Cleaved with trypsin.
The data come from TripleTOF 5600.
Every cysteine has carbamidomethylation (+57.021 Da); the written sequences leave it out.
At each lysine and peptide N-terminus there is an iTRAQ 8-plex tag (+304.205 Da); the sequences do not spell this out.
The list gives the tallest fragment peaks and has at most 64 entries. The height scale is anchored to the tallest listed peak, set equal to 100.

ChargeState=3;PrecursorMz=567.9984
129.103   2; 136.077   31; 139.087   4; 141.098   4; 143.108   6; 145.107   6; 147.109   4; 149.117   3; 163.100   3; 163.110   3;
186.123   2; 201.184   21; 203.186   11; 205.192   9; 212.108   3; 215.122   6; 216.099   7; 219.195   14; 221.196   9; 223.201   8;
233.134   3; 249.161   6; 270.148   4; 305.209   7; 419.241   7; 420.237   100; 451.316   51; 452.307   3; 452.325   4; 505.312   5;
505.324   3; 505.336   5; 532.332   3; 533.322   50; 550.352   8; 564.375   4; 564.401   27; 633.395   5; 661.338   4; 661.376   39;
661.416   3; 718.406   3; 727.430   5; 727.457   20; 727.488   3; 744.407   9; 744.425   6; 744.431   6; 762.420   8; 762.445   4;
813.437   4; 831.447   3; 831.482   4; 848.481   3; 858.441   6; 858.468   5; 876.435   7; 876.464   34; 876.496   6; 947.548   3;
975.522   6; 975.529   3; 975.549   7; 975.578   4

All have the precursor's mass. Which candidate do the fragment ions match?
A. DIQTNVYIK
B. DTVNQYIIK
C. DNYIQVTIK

A, i.e. DIQTNVYIK.

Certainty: 0.99
Labelled peaks:
| m/z | ion |
|---|---|
| 420.237 | b(1) |
| 451.316 | y(1) |
| 533.322 | b(2) |
| 661.376 | b(3) |
| 876.464 | b(5) |
| 136.077 | imm Y |
| 564.401 | y(2) |
| 727.457 | y(3) |
| 762.420 | b(4) |
| 305.209 | cleaved tag |
| 975.549 | b(6) |
| 216.099 | int. TN |
| 744.425 | b(4)-18 |
| 858.468 | b(5)-18 |
| 633.395 | a(3) |
| 505.324 | a(2) |